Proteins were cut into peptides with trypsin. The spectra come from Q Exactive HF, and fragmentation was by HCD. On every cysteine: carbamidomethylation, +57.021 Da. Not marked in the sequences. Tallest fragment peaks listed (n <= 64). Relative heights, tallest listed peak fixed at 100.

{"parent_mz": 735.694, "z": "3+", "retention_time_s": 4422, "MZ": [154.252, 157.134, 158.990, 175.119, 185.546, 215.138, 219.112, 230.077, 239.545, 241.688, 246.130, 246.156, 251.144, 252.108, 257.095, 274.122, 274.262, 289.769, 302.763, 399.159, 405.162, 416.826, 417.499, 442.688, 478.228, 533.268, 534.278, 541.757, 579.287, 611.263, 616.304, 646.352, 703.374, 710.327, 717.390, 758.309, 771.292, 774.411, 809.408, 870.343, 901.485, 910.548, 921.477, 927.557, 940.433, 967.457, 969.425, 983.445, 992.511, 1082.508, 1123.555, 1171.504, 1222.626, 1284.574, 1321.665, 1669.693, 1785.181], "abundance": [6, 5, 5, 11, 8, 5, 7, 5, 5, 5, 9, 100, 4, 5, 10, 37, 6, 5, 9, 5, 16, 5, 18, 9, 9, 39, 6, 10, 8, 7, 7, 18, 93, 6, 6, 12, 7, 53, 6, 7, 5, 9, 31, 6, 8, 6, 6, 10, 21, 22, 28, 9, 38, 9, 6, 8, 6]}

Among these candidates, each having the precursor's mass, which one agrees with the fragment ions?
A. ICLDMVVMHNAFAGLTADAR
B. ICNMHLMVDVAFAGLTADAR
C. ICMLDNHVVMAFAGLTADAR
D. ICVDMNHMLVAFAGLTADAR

Which one? C, ICMLDNHVVMAFAGLTADAR.

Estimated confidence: 0.99
Labelled peaks: 175.119 (y1) | 215.138 (int LT) | 219.112 (int AF) | 230.077 (int DN) | 246.130 (a2) | 246.156 (y2) | 252.108 (int NH) | 274.122 (b2) | 405.162 (b3) | 442.688 (b7++) | 533.268 (y5) | 541.757 (b9++) | 646.352 (y6) | 703.374 (y7) | 774.411 (y8) | 921.477 (y9) | 983.445 (b8) | 992.511 (y10) | 1082.508 (b9) | 1123.555 (y11) | 1222.626 (y12) | 1284.574 (b11)